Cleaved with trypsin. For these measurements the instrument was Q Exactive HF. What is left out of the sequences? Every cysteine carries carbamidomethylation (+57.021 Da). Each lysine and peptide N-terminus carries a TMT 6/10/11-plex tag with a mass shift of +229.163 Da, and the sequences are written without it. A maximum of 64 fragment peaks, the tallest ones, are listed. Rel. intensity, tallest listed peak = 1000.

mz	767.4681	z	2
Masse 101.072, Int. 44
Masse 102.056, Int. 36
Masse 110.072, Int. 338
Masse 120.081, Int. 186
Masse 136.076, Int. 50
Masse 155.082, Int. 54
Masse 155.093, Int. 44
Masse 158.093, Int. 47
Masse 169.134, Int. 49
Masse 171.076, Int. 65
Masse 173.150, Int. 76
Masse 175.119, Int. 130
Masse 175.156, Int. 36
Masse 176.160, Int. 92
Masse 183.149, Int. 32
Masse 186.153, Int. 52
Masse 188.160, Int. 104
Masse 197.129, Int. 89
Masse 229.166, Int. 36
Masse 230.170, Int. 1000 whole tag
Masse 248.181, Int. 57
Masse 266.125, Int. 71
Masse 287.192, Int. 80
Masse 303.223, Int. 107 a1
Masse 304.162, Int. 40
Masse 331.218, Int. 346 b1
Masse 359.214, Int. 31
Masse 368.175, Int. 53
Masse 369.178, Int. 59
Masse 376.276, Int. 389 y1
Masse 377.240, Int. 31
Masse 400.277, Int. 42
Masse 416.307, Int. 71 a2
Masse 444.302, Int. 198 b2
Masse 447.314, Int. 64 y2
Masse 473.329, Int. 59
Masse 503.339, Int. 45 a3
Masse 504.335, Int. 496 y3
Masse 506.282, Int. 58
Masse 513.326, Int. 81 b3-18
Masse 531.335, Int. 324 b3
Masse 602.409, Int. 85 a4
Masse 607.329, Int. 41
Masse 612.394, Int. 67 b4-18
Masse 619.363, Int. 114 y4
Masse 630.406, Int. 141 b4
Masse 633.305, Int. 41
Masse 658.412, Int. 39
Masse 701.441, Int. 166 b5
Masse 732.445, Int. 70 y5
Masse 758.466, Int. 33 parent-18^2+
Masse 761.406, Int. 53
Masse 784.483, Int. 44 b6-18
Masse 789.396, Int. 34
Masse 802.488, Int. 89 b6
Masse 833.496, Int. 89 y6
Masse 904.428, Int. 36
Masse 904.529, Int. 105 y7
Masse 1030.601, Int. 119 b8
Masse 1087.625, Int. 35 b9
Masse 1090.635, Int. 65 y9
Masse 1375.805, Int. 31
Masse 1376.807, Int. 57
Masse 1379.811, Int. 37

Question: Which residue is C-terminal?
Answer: K = lysine.

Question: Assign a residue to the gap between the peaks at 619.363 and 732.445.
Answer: Difference 113.082, in line with leucine or isoleucine (L/I) (residue mass 113.084).

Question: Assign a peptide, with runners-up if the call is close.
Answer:
#1 TISVATLDGAK	99%

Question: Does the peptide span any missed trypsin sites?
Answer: Zero missed sites.

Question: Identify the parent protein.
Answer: Very low-density lipoprotein receptor (Vldlr, P98156), residues 536 to 546.